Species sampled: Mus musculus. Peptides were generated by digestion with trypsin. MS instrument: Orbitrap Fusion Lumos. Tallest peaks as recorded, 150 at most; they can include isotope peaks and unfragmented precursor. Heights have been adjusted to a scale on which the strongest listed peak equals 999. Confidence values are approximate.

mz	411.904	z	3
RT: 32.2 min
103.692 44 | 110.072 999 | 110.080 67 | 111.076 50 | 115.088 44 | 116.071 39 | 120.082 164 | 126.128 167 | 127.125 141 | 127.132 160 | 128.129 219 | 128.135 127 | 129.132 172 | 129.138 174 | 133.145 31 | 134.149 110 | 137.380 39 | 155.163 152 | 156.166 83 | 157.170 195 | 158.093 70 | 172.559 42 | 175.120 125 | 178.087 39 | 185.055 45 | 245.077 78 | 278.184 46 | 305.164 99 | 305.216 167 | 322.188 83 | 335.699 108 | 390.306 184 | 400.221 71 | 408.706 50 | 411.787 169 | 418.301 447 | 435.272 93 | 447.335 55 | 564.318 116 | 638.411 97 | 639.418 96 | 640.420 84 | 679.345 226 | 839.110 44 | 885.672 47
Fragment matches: 110.072 immonium H, 111.076 immonium H 13C, 120.082 immonium F, 126.128 tag reporter, 127.125 tag reporter, 127.132 tag reporter, 128.129 tag reporter, 128.135 tag reporter, 129.132 tag reporter, 129.138 tag reporter, 133.145 tag reporter, 134.149 tag reporter, 158.093 y1-NH3, 175.120 y1, 245.077 DE internal, 278.184 b2++, 305.164 y2-NH3, 305.216 tag ion, 322.188 y2, 335.699 b3++, 390.306 a1, 400.221 b4++, 408.706 y6++, 418.301 b1, 435.272 y3, 564.318 y4, 679.345 y5
Candidates, best first:
- (+304.21)-LHDELFR | 0.99
Modifications: a TMTpro tag on the N-terminus | Elemental formula: C50[13C]7H89N13[15N]2O15 | Calculated mass: 1232.6838 Da | Share of listed intensity explained: 76% | Bonds covered: 6 of 6 | From protein: ATP-binding cassette sub-family C member 5 (Abcc5, Q9R1X5) | Location: 946-952 | Species: Mus musculus | Precursor neutral mass: 1232.690 Da